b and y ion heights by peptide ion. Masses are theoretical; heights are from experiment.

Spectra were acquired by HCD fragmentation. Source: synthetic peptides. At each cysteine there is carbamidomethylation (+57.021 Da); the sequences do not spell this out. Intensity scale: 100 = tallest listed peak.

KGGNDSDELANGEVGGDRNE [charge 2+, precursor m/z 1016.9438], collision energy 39
148.0604 2 y1
186.1237 9 b2
243.1452 12 b3
262.1034 7 y2
357.1881 18 b4
418.2045 100 y3
472.2150 33 b5
533.2314 9 y4
559.2471 9 b6
590.2529 17 y5
647.2744 67 y6
674.2740 26 b7
746.3428 63 y7
803.3166 15 b8
875.3854 13 y8
916.4007 9 b9
932.4068 51 y9
987.4378 7 b10
1046.4497 46 y10
1101.4807 6 b11
1117.4868 62 y11
1230.5709 29 y12
1359.6135 15 y13
1474.6405 3 y14
1561.6725 4 y15

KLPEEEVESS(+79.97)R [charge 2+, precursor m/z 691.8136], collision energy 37
175.1190 80 y1
242.1863 100 b2
571.2241 20 y9(2+)
915.3455 20 y7
1141.4409 70 y9

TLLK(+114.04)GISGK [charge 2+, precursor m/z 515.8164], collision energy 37
147.1128 16 y1
204.1343 25 y2
215.1390 69 b2
291.1663 62 y3
328.2231 4 b3
352.2085 2 y6(2+)
404.2504 12 y4
408.7505 17 y7(2+)
414.2529 4 b7(2+)
461.2718 100 y5
465.2926 2 y8(2+)
703.4097 74 y6
816.4938 98 y7
929.5778 6 y8

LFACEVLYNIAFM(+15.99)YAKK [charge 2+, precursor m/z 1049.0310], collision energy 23
147.1128 8 y1
261.1598 8 b2
275.2078 23 y2
332.1969 7 b3
346.2449 8 y3
492.2275 18 b4
509.3082 24 y4
621.2701 24 b5
656.3436 19 y5
720.3385 76 b6
803.4120 40 y6
833.4226 63 b7
874.4492 66 y7
883.4362 55 y14(2+)
918.9548 87 y15(2+)
987.5332 29 y8
992.4890 18 y16(2+)
996.4859 43 b8
1101.5762 81 y9
1110.5288 20 b9
1223.6129 28 b10
1264.6394 100 y10
1294.6500 18 b11
1377.7235 74 y11
1441.7184 6 b12
1476.7920 25 y12